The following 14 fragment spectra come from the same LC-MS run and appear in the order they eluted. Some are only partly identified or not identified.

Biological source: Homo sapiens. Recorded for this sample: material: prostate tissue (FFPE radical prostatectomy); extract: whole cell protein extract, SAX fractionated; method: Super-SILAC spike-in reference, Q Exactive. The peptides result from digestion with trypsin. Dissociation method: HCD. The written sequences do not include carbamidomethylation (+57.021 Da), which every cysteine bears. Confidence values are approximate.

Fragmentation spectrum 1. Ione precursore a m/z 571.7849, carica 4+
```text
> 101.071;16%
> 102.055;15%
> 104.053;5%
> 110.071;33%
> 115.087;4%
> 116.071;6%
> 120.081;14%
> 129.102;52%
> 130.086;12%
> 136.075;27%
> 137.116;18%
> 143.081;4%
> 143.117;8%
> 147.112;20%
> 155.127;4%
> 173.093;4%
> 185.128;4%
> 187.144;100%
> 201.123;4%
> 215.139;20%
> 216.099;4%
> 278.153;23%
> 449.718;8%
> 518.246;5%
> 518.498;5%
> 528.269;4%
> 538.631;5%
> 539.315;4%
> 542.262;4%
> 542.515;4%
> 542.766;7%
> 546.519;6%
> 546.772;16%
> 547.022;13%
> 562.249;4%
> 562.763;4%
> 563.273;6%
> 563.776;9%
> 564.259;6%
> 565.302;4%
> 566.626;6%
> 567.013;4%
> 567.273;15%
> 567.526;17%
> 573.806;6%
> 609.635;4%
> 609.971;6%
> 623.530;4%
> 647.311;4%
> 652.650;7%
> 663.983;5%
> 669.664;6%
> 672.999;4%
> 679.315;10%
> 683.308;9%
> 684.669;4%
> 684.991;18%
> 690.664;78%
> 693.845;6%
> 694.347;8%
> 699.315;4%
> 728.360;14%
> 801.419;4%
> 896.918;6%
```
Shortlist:
1. TLNEEKRKEEESKFEEMK [very high]
Modifications: none
Matched intensity: 63%
Protein's organism: Homo sapiens
Observed mass: 2283.110 Da
Matched peaks: {"102.055": "imm(E)", "104.053": "imm(M)", "120.081": "imm(F)", "129.102": "y1-H2O", "130.086": "y1-NH3", "147.112": "y1", "187.144": "a2", "215.139": "b2", "278.153": "y2", "449.718": "y7^2+", "518.246": "y16^4+", "518.498": "y16^4+ iso1", "546.519": "y17^4+", "546.772": "y17^4+ iso1", "547.022": "y17^4+ iso2", "566.626": "y13^3+", "567.526": "precursor-NH3^4+", "609.635": "y14^3+", "609.971": "y14^3+ iso1", "652.650": "y15^3+", "669.664": "b16^3+", "683.308": "y5", "690.664": "y16^3+", "693.845": "b11^2+", "694.347": "b11^2+ iso1", "728.360": "y17^3+"}

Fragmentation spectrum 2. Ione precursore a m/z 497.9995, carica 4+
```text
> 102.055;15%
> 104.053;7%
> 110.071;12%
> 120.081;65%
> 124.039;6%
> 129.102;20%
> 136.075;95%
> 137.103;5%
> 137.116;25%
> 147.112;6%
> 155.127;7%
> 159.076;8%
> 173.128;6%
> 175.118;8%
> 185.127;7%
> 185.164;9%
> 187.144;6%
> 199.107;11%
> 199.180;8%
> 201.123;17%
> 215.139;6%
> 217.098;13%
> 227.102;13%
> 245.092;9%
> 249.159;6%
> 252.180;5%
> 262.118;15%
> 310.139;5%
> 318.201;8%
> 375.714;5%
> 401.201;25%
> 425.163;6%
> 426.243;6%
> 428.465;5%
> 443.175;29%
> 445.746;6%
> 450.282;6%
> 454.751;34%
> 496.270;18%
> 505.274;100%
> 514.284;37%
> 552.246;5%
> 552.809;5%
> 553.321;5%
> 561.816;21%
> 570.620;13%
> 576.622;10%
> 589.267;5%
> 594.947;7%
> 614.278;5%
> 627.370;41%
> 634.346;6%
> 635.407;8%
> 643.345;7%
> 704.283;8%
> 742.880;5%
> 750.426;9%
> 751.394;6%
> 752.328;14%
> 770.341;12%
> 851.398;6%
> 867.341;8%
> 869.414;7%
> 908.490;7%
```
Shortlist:
1. FNPETDYLTGTDGKKFR [very high]
Modifications: none
Matched intensity: 63%
Protein's organism: Homo sapiens
Observed mass: 1987.969 Da
Matched peaks: {"102.055": "imm(E)", "120.081": "imm(F)", "136.075": "imm(Y)", "159.076": "int(TG)", "175.118": "y1", "187.144": "int(LT-CO)", "199.107": "int(PE-CO)", "215.139": "int(LT)", "227.102": "int(PE)", "245.092": "b2-NH3", "262.118": "b2", "318.201": "y5^2+", "375.714": "y6^2+", "426.243": "y7^2+", "443.175": "int(PETD)", "445.746": "y8-H2O^2+", "450.282": "y3", "454.751": "y8^2+", "496.270": "y9-H2O^2+", "505.274": "y9^2+", "552.809": "y10-H2O^2+", "561.816": "y10^2+", "576.622": "y15^3+", "589.267": "b5", "634.346": "y11-H2O^2+", "635.407": "y5", "643.345": "y11^2+", "704.283": "b6", "742.880": "y13-NH3^2+", "750.426": "y6", "751.394": "y13^2+", "770.341": "b14^2+", "867.341": "b7", "908.490": "y8"}

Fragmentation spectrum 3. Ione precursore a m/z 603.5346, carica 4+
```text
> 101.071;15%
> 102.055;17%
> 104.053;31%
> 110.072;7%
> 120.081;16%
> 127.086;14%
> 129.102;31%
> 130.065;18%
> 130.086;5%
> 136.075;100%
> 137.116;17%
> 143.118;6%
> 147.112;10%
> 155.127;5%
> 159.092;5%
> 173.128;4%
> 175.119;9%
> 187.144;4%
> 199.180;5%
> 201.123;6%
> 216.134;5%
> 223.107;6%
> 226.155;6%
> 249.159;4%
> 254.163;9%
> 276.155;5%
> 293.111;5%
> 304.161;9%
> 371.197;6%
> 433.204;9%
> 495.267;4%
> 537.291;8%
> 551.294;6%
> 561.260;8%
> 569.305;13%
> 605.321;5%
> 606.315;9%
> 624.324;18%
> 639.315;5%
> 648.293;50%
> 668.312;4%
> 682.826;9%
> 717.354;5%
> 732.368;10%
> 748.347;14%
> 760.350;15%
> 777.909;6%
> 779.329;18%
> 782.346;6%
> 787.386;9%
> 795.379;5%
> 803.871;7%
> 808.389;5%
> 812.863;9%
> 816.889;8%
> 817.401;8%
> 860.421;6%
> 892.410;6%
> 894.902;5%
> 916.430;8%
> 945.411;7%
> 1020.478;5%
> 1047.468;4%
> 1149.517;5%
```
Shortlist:
1. RPPWSYEMSKEQLMSQEER [very high]
Modifications: none
Matched intensity: 61%
Protein's organism: Homo sapiens
Observed mass: 2410.109 Da
Matched peaks: {"101.071": "imm(Q)", "102.055": "imm(E)", "104.053": "imm(M)", "136.075": "imm(Y)", "159.092": "imm(W)", "175.119": "y1", "216.134": "int(SK)", "254.163": "b2", "293.111": "int(YE)", "304.161": "y2", "433.204": "y3", "537.291": "b4", "561.260": "y4", "606.315": "b5-H2O", "624.324": "b5", "639.315": "y10^2+", "648.293": "y5", "682.826": "y11^2+", "748.347": "y12^2+", "760.350": "b12^2+", "779.329": "y6", "787.386": "b6", "808.389": "b13-NH3^2+", "812.863": "y13^2+", "816.889": "b13^2+", "892.410": "y7", "916.430": "b7", "1020.478": "y8", "1047.468": "b8", "1149.517": "y9"}
Further peaks fit a co-eluting peptide: DRVPTYQYNMNFEK (3+), giving y1 147.112, y2 276.155, b5 569.305, b6 732.368, y6 782.346, b7 860.421, y7 945.411

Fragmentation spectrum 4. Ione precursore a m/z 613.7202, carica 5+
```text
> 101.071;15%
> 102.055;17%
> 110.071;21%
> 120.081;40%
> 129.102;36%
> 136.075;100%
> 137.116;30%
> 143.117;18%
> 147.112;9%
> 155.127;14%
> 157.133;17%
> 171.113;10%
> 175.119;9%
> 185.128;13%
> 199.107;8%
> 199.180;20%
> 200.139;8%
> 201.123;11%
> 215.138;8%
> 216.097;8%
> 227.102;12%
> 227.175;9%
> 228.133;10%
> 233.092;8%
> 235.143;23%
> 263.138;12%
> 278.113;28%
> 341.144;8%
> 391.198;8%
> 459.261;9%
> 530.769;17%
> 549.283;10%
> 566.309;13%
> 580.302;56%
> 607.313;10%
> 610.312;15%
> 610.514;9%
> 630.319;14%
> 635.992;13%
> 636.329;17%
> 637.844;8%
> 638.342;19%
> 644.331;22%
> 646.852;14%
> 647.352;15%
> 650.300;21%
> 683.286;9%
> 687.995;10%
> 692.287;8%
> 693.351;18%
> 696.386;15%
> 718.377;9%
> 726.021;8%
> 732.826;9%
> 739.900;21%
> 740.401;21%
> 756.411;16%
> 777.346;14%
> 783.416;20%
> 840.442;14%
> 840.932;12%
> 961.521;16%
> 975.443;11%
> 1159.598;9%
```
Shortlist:
1. TPKEKEEFAVPENSSVQQFKEEISKR [high]
Modifications: none
Matched intensity: 40%
Protein's organism: Homo sapiens
Observed mass: 3063.565 Da
Matched peaks: {"101.071": "imm(Q)", "102.055": "imm(E)", "120.081": "imm(F)", "171.113": "a2", "175.119": "y1", "199.107": "b2", "341.144": "int(PEN)", "530.769": "b9^2+", "580.302": "b10^2+", "610.312": "precursor-NH3^5+", "610.514": "precursor-NH3^5+ iso1", "635.992": "y16^3+", "636.329": "y16^3+ iso1", "637.844": "y10-H2O^2+", "638.342": "y10-NH3^2+", "646.852": "y10^2+", "647.352": "y10^2+ iso1", "693.351": "b12^2+", "696.386": "y11^2+", "726.021": "b19^3+", "739.900": "y12^2+", "740.401": "y12^2+ iso1", "783.416": "y13^2+", "840.442": "y14^2+", "1159.598": "b10"}

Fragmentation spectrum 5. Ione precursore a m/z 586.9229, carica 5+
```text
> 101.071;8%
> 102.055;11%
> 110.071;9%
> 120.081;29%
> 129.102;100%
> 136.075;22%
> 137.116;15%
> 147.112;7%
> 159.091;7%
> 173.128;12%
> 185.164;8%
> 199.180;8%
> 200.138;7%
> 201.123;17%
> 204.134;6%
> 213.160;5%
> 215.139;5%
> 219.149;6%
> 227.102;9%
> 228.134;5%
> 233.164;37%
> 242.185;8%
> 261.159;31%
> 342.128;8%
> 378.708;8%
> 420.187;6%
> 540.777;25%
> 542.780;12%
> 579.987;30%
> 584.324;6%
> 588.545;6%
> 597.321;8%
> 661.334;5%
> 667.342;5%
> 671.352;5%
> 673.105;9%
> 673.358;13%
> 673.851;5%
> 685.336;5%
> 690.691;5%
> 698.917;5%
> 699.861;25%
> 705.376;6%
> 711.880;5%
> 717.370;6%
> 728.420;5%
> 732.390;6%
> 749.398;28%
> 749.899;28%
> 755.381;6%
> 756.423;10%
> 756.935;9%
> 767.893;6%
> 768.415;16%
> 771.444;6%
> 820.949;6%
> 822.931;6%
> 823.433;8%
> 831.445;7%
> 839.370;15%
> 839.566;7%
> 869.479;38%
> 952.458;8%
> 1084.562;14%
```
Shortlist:
1. IKPHLM[Oxidation]SQELPEDWDKQPVKVLVGK [high]
Modifications: oxidation on M6
Matched intensity: 38%
Protein's organism: Homo sapiens
Observed mass: 2929.578 Da
Matched peaks: {"101.071": "imm(Q)", "102.055": "imm(E)", "110.071": "imm(H)", "129.102": "y1-H2O", "147.112": "y1", "159.091": "imm(W)", "204.134": "y2", "242.185": "b2", "342.128": "int(PED)", "540.777": "b9^2+", "579.987": "y15^3+", "597.321": "b10^2+", "698.917": "y12^2+", "732.390": "y19^3+", "756.423": "y13^2+", "820.949": "y14^2+", "823.433": "b7", "839.566": "y8", "869.479": "y15^2+"}

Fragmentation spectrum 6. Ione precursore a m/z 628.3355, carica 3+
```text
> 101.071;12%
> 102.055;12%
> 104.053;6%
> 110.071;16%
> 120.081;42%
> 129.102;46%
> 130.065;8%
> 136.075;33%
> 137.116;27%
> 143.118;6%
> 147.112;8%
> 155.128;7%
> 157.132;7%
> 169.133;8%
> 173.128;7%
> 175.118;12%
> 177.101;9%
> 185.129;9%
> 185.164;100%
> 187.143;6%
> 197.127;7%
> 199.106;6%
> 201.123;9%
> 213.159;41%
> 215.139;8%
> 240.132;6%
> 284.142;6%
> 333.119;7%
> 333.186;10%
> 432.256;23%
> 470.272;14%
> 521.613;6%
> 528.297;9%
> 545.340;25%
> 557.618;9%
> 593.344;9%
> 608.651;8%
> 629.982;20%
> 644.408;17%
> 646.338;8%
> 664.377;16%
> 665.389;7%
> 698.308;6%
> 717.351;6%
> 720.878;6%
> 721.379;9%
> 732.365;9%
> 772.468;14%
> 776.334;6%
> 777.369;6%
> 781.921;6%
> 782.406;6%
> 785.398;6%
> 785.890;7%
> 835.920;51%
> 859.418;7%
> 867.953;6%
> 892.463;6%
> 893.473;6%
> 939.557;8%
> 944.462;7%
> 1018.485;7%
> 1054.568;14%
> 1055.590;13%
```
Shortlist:
1. VITEEEKN[Deamidated]FKAFASLR [very high]
Modifications: deamidation on N8
Matched intensity: 41%
Protein's organism: Homo sapiens
Observed mass: 1881.985 Da
Matched peaks: {"102.055": "imm(E)", "120.081": "imm(F)", "175.118": "y1", "185.164": "a2", "213.159": "b2", "470.272": "y8^2+", "557.618": "y14^3+", "593.344": "y5", "664.377": "y6", "720.878": "y12^2+", "721.379": "y12^2+ iso1", "785.398": "y13^2+", "835.920": "y14^2+", "892.463": "y15^2+", "944.462": "b8", "1054.568": "y9"}

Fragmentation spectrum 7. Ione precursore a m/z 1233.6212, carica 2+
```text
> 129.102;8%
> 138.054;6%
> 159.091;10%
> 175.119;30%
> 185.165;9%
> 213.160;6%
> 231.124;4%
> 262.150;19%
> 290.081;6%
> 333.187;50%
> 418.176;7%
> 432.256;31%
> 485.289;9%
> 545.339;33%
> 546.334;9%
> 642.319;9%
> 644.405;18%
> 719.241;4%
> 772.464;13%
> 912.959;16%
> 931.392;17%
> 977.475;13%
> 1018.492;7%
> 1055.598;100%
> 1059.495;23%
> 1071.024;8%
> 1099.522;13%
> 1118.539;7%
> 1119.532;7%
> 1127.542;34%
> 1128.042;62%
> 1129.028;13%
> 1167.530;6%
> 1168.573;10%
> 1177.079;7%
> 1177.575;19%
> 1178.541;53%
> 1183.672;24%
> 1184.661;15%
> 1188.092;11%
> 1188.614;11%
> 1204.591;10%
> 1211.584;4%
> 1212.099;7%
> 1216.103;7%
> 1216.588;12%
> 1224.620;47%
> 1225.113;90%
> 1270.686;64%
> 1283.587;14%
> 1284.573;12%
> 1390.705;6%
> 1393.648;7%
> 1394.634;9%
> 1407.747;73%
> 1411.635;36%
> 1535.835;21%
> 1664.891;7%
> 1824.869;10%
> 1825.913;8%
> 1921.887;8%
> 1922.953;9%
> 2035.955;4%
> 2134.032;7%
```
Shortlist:
1. IVGGWECEKHSQPWQVLVASR [very high]
Modifications: only the fixed ones
Matched intensity: 83%
Protein's organism: Homo sapiens
Observed mass: 2465.228 Da
Matched peaks: {"159.091": "imm(W)", "175.119": "y1", "185.165": "a2", "213.160": "b2", "262.150": "y2", "290.081": "int(EC)", "333.187": "y3", "418.176": "int(CEK)", "432.256": "y4", "545.339": "y5", "642.319": "b6", "644.405": "y6", "772.464": "y7", "912.959": "y15^2+", "931.392": "b8", "977.475": "y16^2+", "1055.598": "y9", "1059.495": "b9", "1118.539": "y19-H2O^2+", "1127.542": "y19^2+", "1128.042": "y19^2+ iso1", "1168.573": "y20-NH3^2+", "1177.079": "y20^2+", "1177.575": "y20^2+ iso1", "1178.541": "b10-H2O", "1183.672": "y10", "1224.620": "precursor-H2O^2+", "1225.113": "precursor-NH3^2+", "1270.686": "y11", "1283.587": "b11", "1390.705": "y12-NH3", "1393.648": "b12-H2O", "1394.634": "b12-NH3", "1407.747": "y12", "1411.635": "b12", "1535.835": "y13", "1664.891": "y14", "1921.887": "b16", "2134.032": "b18"}

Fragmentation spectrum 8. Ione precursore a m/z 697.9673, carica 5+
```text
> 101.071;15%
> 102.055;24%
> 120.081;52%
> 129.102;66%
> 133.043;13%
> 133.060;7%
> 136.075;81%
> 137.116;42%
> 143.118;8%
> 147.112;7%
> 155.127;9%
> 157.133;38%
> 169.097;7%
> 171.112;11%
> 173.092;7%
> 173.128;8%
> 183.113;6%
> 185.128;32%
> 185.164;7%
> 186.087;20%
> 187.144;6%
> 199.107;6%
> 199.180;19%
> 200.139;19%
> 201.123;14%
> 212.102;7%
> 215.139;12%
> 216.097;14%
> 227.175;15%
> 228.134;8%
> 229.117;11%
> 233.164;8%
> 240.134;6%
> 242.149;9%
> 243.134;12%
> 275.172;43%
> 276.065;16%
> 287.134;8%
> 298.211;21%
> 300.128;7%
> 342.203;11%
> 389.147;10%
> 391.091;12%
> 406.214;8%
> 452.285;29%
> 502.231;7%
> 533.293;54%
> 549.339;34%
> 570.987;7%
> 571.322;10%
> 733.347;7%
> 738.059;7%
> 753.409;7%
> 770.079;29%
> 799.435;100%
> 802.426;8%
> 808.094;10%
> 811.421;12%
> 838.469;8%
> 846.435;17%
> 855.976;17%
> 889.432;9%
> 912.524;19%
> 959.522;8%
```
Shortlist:
1. AKPYEGSILEADCDILIPAASEKQLTKSNAPR [high]
Modifications: only the fixed ones
Matched intensity: 39%
Protein's organism: Homo sapiens
Observed mass: 3484.800 Da
Matched peaks: {"101.071": "imm(Q)", "102.055": "imm(E)", "133.043": "imm(C(cam))", "136.075": "imm(Y)", "183.113": "b2-NH3", "200.139": "b2", "240.134": "int(PAA)", "342.203": "int(DIL)", "389.147": "int(CDI)", "391.091": "int(DCD)", "502.231": "int(CDIL)", "533.293": "y15^3+", "570.987": "y16^3+", "571.322": "y16^3+ iso1", "733.347": "b7", "738.059": "y20^3+", "799.435": "y15^2+", "846.435": "b8", "855.976": "y16^2+", "912.524": "y17^2+", "959.522": "b9"}

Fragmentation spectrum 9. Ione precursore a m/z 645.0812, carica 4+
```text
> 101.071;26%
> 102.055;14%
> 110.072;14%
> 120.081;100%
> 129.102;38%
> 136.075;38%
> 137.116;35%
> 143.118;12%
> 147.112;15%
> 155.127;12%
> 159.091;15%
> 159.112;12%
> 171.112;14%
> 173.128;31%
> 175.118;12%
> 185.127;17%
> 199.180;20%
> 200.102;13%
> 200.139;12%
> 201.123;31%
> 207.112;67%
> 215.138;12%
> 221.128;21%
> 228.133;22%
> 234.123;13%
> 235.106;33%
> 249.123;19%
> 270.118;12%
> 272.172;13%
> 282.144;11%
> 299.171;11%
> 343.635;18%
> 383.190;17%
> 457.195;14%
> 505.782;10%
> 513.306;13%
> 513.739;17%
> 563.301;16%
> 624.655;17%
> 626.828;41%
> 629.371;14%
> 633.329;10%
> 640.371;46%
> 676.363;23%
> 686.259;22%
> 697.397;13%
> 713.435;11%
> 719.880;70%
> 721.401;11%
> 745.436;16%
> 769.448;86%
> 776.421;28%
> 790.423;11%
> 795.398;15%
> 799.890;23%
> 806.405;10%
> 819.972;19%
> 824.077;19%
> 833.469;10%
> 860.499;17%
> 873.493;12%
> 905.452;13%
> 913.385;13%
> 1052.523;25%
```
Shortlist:
1. CPSPPM[Oxidation]INLISVGGQHQGVFGLPR [high]
Modifications: oxidation on M6
Matched intensity: 29%
Protein's organism: Homo sapiens
Observed mass: 2576.296 Da
Matched peaks: {"101.071": "imm(Q)", "110.072": "imm(H)", "120.081": "imm(F)", "175.118": "y1", "272.172": "y2", "282.144": "int(PSP)", "505.782": "y9^2+", "626.828": "y12^2+", "676.363": "y13^2+", "686.259": "b6", "719.880": "y14^2+", "745.436": "y7", "776.421": "y15^2+", "873.493": "y8", "913.385": "b8"}

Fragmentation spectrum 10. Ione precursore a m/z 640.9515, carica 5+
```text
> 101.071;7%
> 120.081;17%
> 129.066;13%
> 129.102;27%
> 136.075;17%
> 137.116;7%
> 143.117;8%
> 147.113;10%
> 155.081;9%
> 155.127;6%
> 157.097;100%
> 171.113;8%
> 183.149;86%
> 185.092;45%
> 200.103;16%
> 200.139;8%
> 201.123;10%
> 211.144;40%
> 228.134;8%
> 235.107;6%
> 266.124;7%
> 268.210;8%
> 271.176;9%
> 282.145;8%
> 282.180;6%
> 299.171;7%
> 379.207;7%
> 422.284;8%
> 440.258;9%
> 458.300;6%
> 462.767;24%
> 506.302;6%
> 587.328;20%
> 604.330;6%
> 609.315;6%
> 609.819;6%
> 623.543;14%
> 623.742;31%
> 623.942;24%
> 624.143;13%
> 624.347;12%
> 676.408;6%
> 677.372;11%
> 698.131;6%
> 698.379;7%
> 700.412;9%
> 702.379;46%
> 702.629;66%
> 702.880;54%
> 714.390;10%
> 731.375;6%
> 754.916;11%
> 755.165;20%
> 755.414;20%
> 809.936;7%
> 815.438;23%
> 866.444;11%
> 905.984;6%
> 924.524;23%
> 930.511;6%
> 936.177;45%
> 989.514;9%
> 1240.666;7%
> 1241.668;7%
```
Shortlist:
1. SPPIPLAKVDATAETDLAKRFDVSGYPTLK [low]
Observed mass: 3199.721 Da
Matched peaks: {"120.081": "imm(F)", "129.102": "y1-H2O", "136.075": "imm(Y)", "147.113": "y1", "157.097": "a2", "185.092": "b2", "282.145": "b3", "282.180": "int(PLA)", "458.300": "y4", "587.328": "b12-NH3^2+", "604.330": "y16^3+", "623.543": "y29^5+", "623.742": "y29^5+ iso1", "623.942": "y29^5+ iso2", "624.143": "y29^5+ iso3", "676.408": "b7", "905.984": "y16^2+", "936.177": "y26^3+"}

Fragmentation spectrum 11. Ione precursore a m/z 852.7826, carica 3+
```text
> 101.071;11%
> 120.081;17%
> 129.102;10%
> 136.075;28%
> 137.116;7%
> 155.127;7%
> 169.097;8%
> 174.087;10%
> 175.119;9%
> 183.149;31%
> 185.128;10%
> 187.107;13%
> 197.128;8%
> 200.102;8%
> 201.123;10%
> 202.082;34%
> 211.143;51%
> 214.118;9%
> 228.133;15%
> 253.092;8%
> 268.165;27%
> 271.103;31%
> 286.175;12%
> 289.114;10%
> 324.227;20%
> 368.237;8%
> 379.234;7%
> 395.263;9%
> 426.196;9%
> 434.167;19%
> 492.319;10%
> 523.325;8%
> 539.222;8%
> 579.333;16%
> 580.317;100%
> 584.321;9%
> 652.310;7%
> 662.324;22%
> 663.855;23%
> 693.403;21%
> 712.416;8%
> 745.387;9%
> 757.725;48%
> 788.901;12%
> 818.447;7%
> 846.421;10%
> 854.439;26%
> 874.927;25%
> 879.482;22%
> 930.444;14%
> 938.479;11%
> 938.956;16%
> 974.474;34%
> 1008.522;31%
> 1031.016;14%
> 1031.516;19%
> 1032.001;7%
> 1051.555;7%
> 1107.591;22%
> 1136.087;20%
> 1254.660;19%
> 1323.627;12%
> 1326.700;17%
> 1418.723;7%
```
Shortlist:
1. VSVPLIAQGN[Deamidated]SYPSETTVKYVFR [very high]
Modifications: deamidation on N10
Matched intensity: 40%
Protein's organism: Homo sapiens
Observed mass: 2555.326 Da
Matched peaks: {"101.071": "imm(Q)", "120.081": "imm(F)", "136.075": "imm(Y)", "169.097": "b2-H2O", "175.119": "y1", "187.107": "b2", "268.165": "b3-H2O", "286.175": "b3", "324.227": "int(PLI)", "395.263": "int(PLIA)", "523.325": "int(PLIAQ)", "584.321": "y4", "663.855": "y11^2+", "712.416": "y5", "745.387": "y12^2+", "757.725": "y20^3+", "788.901": "y13^2+", "846.421": "y14^2+", "874.927": "y15^2+", "930.444": "y16-NH3^2+", "938.956": "y16^2+", "974.474": "y17^2+", "1031.016": "y18^2+", "1031.516": "y18^2+ iso1", "1136.087": "y20^2+", "1326.700": "y11"}

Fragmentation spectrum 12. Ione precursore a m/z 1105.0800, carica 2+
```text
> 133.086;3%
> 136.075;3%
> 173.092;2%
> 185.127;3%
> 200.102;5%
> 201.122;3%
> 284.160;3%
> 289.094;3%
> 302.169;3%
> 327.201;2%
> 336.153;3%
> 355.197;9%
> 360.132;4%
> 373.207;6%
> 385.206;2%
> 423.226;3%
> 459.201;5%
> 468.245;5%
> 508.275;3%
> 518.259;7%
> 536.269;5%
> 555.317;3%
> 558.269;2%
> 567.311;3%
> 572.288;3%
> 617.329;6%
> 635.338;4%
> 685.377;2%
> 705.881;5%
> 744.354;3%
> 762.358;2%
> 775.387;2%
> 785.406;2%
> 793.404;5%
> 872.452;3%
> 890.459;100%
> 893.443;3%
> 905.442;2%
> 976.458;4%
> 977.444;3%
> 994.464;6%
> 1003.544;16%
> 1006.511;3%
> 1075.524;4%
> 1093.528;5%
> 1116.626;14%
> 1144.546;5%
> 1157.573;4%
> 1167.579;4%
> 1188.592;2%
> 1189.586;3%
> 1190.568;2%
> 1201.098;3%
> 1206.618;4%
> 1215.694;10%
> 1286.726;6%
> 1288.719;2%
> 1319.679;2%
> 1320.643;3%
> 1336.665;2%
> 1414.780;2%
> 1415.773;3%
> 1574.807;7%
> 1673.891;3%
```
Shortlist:
1. SITAYVCQAVIIPPEVTGYK [very high]
Modifications: only the fixed ones
Matched intensity: 80%
Protein's organism: Homo sapiens
Observed mass: 2208.145 Da
Matched peaks: {"136.075": "imm(Y)", "173.092": "int(TA)", "200.102": "int(QA)", "201.122": "b2", "284.160": "b3-H2O", "289.094": "int(CQ)", "302.169": "b3", "336.153": "int(TAY)", "355.197": "b4-H2O", "360.132": "int(CQA)", "373.207": "b4", "459.201": "int(VCQA)", "468.245": "y4", "508.275": "a5", "518.259": "b5-H2O", "536.269": "b5", "567.311": "y5", "617.329": "b6-H2O", "635.338": "b6", "775.387": "y7-H2O", "793.404": "y7", "872.452": "y8-H2O", "890.459": "y8", "976.458": "b9-H2O", "977.444": "b9-NH3", "994.464": "b9", "1003.544": "y9", "1075.524": "b10-H2O", "1093.528": "b10", "1116.626": "y10", "1188.592": "b11-H2O", "1189.586": "b11-NH3", "1206.618": "b11", "1215.694": "y11", "1286.726": "y12", "1414.780": "y13", "1415.773": "y13 iso1", "1574.807": "y14", "1673.891": "y15"}

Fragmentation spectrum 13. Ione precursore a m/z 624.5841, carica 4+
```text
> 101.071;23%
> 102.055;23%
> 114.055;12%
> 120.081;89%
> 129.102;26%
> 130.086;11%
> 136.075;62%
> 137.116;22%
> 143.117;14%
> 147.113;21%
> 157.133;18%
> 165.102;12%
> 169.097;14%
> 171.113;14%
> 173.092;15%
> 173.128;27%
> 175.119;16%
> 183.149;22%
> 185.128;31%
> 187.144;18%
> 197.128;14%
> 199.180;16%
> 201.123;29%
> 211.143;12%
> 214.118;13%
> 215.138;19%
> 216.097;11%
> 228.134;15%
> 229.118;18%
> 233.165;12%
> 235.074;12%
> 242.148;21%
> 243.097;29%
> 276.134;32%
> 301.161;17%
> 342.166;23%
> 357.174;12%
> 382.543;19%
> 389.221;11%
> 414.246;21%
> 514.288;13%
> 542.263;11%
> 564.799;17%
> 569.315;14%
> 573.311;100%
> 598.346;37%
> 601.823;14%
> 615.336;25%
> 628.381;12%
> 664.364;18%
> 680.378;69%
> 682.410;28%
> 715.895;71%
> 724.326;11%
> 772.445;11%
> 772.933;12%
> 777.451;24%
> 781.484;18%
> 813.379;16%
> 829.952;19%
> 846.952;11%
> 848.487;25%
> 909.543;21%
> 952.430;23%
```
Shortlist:
1. FQIGDYLDIAITPPNRAPPPSGR [high]
Modifications: none
Matched intensity: 39%
Protein's organism: Homo sapiens
Observed mass: 2494.307 Da
Matched peaks: {"101.071": "imm(Q)", "120.081": "imm(F)", "136.075": "imm(Y)", "175.119": "y1", "276.134": "b2", "301.161": "y3-H2O", "382.543": "y11^3+", "389.221": "b3", "564.799": "y11-NH3^2+", "573.311": "y11^2+", "680.378": "y13^2+", "715.895": "y14^2+", "724.326": "b6", "772.445": "y15^2+", "829.952": "y16^2+"}

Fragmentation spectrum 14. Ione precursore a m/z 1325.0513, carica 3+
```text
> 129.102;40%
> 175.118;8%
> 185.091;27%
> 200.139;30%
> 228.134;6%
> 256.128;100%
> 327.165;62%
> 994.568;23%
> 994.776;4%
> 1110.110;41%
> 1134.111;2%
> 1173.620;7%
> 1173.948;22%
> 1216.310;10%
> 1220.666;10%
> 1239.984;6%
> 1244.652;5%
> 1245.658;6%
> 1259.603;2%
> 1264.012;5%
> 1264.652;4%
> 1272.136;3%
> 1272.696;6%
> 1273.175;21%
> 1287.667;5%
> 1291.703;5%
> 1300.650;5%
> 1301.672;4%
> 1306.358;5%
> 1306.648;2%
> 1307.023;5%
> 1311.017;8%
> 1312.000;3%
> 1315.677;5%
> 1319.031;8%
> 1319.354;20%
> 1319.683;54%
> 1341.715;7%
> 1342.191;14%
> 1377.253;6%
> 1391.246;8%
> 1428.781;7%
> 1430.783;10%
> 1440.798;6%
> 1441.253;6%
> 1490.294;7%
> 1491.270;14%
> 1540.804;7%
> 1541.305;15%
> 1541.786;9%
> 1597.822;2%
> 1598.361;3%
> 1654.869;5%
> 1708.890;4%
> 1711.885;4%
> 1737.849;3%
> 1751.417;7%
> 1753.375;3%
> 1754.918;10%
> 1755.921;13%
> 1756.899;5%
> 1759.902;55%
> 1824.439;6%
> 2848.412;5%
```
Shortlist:
1. [Acetyl]-AAAAKPNNLSLVVHGPGDLRLENYPIPEPGPNEVLLR [high]
Modifications: acetylation on the N-terminus
Matched intensity: 64%
Protein's organism: Homo sapiens
Observed mass: 3972.132 Da
Matched peaks: {"175.118": "y1", "185.091": "b2", "200.139": "int(AK)", "228.134": "b5^2+", "256.128": "b3", "327.165": "b4", "994.568": "y9", "1110.110": "y19^2+", "1220.666": "y11", "1244.652": "y22^2+", "1264.652": "y23-NH3^2+", "1273.175": "y23^2+", "1319.031": "precursor-H2O^3+", "1319.354": "precursor-NH3^3+", "1319.683": "precursor-NH3^3+ iso1", "1341.715": "y24^2+", "1377.253": "b26^2+", "1391.246": "y25^2+", "1428.781": "b14", "1430.783": "y13", "1440.798": "y26^2+", "1490.294": "b28^2+", "1540.804": "y28^2+", "1541.305": "y28^2+ iso1", "1751.417": "y32-NH3^2+", "1754.918": "b18", "1755.921": "b18 iso1"}